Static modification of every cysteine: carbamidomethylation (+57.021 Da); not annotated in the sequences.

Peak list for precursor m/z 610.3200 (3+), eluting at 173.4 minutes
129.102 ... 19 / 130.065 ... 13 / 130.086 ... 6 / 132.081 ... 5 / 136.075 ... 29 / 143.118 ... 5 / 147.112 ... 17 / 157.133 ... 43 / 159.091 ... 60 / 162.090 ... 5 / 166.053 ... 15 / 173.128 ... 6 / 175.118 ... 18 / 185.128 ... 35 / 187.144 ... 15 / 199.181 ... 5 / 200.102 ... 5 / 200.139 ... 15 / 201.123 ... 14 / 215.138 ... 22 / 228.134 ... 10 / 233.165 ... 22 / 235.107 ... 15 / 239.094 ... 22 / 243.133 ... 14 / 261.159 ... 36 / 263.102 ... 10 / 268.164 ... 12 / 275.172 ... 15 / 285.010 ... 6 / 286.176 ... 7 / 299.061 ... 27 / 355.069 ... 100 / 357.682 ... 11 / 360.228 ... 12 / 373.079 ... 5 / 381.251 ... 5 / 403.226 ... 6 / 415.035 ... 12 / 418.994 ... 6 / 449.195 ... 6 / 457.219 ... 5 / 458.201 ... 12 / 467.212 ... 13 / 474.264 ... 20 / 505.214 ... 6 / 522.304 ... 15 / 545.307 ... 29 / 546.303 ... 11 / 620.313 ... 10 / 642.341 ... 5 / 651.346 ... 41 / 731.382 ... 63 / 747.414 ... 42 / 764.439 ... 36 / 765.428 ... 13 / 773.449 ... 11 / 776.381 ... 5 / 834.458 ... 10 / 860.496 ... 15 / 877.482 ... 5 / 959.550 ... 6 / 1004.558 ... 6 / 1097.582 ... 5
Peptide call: ALTLQDLDN(+0.98)IWAAQAGK
P(correct): 75%
Other contenders: ALTLQDLDNIWAAQAGK at M+1 [15%]; ALTLQ(+0.98)DLDNIWAAQAGK [5%]
Observed mass: 1827.938 Da
Assignments, assuming the first:
129.102 ... 19 [y1-18] / 130.065 ... 13 [?] / 130.086 ... 6 [y1-17] / 132.081 ... 5 [?] / 136.075 ... 29 [?] / 143.118 ... 5 [?] / 147.112 ... 17 [y1] / 157.133 ... 43 [a2] / 159.091 ... 60 [Imm-W] / 162.090 ... 5 [?] / 166.053 ... 15 [?] / 173.128 ... 6 [?] / 175.118 ... 18 [?] / 185.128 ... 35 [b2] / 187.144 ... 15 [?] / 199.181 ... 5 [?] / 200.102 ... 5 [?] / 200.139 ... 15 [?] / 201.123 ... 14 [?] / 215.138 ... 22 [?] / 228.134 ... 10 [?] / 233.165 ... 22 [?] / 235.107 ... 15 [?] / 239.094 ... 22 [?] / 243.133 ... 14 [?] / 261.159 ... 36 [?] / 263.102 ... 10 [?] / 268.164 ... 12 [b3-18] / 275.172 ... 15 [y3] / 285.010 ... 6 [?] / 286.176 ... 7 [b3] / 299.061 ... 27 [?] / 355.069 ... 100 [?] / 357.682 ... 11 [y7-17^2+] / 360.228 ... 12 [?] / 373.079 ... 5 [?] / 381.251 ... 5 [b4-18] / 403.226 ... 6 [y4] / 415.035 ... 12 [?] / 418.994 ... 6 [?] / 449.195 ... 6 [?] / 457.219 ... 5 [int(WAAQ)] / 458.201 ... 12 [?] / 467.212 ... 13 [?] / 474.264 ... 20 [y5] / 505.214 ... 6 [?] / 522.304 ... 15 [?] / 545.307 ... 29 [y6] / 546.303 ... 11 [?] / 620.313 ... 10 [?] / 642.341 ... 5 [b6] / 651.346 ... 41 [?] / 731.382 ... 63 [y7] / 747.414 ... 42 [?] / 764.439 ... 36 [?] / 765.428 ... 13 [?] / 773.449 ... 11 [?] / 776.381 ... 5 [?] / 834.458 ... 10 [?] / 860.496 ... 15 [?] / 877.482 ... 5 [?] / 959.550 ... 6 [?] / 1004.558 ... 6 [?] / 1097.582 ... 5 [?]

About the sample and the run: The sample material stems from Homo sapiens. Conditions of this sample: material: cultured cells; medium: RPMI 1640 with 10% fetal calf serum. enzyme=trypsin. The experiment used HCD for fragmentation.